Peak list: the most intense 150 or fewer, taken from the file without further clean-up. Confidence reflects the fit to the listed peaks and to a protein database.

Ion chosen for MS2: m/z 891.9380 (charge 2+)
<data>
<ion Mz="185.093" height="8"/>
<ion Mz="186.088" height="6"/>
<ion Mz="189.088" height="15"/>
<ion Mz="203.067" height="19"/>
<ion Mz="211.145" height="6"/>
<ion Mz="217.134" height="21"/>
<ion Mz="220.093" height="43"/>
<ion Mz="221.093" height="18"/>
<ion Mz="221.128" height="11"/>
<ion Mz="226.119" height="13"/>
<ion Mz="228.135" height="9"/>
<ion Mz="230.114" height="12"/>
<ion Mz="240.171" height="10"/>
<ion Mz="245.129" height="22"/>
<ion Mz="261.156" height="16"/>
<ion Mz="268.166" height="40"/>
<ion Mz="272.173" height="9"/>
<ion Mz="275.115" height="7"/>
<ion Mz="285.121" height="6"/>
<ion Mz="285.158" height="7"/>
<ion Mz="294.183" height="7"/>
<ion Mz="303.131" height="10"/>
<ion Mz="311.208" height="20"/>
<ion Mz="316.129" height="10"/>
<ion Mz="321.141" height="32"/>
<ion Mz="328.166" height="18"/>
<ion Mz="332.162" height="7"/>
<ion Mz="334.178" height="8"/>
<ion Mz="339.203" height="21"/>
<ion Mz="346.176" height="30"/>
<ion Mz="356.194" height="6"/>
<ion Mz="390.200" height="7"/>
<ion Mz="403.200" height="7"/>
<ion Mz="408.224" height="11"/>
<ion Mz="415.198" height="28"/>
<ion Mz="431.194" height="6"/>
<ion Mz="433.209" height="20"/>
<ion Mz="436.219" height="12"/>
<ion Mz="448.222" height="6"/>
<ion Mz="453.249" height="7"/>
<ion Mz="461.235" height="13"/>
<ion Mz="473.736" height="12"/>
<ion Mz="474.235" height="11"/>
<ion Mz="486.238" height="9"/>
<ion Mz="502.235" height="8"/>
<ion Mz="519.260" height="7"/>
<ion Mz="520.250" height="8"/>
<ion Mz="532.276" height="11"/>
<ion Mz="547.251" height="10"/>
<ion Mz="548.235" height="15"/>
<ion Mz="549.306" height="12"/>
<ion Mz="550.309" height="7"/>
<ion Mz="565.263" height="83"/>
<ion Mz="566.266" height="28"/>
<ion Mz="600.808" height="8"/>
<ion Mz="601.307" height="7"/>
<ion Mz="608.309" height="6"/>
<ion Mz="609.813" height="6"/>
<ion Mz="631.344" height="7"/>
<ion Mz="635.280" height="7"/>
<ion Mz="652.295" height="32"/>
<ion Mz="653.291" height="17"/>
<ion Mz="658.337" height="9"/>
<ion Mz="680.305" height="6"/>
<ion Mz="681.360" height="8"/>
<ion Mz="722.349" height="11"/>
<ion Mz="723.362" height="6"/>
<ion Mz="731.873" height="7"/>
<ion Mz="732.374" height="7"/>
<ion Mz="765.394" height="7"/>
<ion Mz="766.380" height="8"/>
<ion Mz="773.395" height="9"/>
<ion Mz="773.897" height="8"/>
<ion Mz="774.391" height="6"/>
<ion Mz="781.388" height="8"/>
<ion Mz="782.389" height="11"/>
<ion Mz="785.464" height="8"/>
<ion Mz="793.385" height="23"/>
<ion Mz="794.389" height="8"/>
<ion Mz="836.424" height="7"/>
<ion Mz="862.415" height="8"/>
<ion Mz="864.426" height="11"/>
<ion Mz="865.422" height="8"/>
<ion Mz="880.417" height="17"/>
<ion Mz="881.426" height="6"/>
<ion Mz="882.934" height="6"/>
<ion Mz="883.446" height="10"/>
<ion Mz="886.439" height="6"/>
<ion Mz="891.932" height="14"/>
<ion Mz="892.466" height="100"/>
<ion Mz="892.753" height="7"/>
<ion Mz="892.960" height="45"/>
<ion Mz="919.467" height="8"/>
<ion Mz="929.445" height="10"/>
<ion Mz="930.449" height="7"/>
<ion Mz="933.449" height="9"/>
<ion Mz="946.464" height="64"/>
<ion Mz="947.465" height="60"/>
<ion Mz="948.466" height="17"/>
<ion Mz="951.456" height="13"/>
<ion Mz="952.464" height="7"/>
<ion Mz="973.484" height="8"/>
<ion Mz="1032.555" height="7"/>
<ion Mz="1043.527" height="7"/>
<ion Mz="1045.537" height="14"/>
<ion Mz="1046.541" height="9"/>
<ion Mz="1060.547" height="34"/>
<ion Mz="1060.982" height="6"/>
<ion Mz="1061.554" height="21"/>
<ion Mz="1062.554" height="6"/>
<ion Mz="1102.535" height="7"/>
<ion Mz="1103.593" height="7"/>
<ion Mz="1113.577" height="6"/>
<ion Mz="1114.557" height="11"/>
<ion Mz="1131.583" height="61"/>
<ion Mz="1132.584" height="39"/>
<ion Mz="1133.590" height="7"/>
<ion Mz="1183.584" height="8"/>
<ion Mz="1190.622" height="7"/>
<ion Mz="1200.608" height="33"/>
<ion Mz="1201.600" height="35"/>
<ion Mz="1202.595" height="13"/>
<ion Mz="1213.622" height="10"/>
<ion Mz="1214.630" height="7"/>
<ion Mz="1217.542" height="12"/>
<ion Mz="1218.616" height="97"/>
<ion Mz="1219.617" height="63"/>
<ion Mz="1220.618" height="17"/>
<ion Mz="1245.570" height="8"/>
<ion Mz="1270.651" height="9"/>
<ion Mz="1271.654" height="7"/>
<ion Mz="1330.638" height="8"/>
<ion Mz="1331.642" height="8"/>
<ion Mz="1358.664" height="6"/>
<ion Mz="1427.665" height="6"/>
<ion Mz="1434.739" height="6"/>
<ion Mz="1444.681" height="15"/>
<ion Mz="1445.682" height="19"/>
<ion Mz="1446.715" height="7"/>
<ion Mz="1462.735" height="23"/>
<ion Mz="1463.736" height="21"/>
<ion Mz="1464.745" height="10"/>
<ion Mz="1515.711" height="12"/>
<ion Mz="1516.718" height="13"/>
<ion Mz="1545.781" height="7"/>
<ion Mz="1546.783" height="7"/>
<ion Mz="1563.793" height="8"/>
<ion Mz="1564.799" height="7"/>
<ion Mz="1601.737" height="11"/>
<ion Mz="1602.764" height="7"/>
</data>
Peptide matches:
1) GPLANLDEHLASPFTSN [secure]
Share of listed intensity explained: 61%
Protein match: Chlorophyll a-b binding protein, chloroplastic (Lhcb3, Q9ZSJ4)
Neutral mass: 1781.861 Da
Specificity: one end was not made by the enzyme
Order not shown by the fragments: G1-L3, S16-N17
Annotated peaks:
* 185.093 = SP internal
* 186.088 = AN internal
* 189.088 = TS internal
* 203.067 = y2-NH3
* 211.145 = PL internal
* 217.134 = PF-CO internal
* 220.093 = y2
* 228.135 = NL internal
* 240.171 = a3
* 245.129 = PF internal
* 268.166 = b3
* 303.131 = y3-H2O
* 311.208 = a4
* 321.141 = y3
* 328.166 = PFT-H2O internal
* 332.162 = SPF internal
* 339.203 = b4
* 346.176 = PFT internal
* 403.200 = ASPF internal
* 433.209 = SPFT internal
* 436.219 = b5-NH3
* 453.249 = b5
* 547.251 = y5-H2O
* 548.235 = y5-NH3
* 549.306 = b6-NH3
* 550.309 = b6-NH3+i
* 565.263 = y5
* 566.266 = y5+i
* 600.808 = b12-H2O²⁺
* 601.307 = b12-H2O²⁺+i
* 609.813 = b12²⁺
* 652.295 = y6
* 658.337 = b13²⁺
* 681.360 = b7
* 723.362 = b14-NH3²⁺
* 731.873 = b14²⁺
* 732.374 = b14²⁺+i
* 773.395 = b15-H2O²⁺
* 773.897 = b15-H2O²⁺+i
* 782.389 = b15²⁺
* 793.385 = b8-NH3
* 794.389 = b8-NH3+i
* 836.424 = y8
* 882.934 = precursor-H2O²⁺
* 929.445 = b9-H2O
* 930.449 = b9-H2O+i
* 973.484 = y9
* 1032.555 = a10
* 1043.527 = b10-NH3
* 1060.547 = b10
* 1061.554 = b10+i
* 1062.554 = b10+2i
* 1103.593 = a11
* 1113.577 = b11-H2O
* 1114.557 = b11-NH3
* 1131.583 = b11
* 1132.584 = b11+i
* 1133.590 = b11+2i
* 1190.622 = a12
* 1200.608 = b12-H2O
* 1201.600 = b12-NH3
* 1202.595 = b12-NH3+i
* 1217.542 = y11
* 1218.616 = b12
* 1219.617 = b12+i
* 1220.618 = b12+2i
* 1330.638 = y12
* 1331.642 = y12+i
* 1434.739 = a14
* 1444.681 = y13
* 1445.682 = y13+i
* 1462.735 = b14
* 1463.736 = b14+i
* 1464.745 = b14+2i
* 1515.711 = y14
* 1516.718 = y14+i
* 1545.781 = b15-H2O
* 1546.783 = b15-H2O+i
* 1563.793 = b15
* 1564.799 = b15+i

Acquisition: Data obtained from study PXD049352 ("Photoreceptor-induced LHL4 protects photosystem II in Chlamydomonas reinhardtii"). Organism(s): Chlamydomonas reinhardtii. Mildly lysed cells crosslinked with DMTMM, thylakoids purified and separated by BN-PAGE; LHL4 bands excised, re-crosslinked, in-gel digested; 180 min LC gradient, Orbitrap Exploris 480, stepped HCD, charge 3-8. Protease: trypsin. Run on Orbitrap Exploris 480.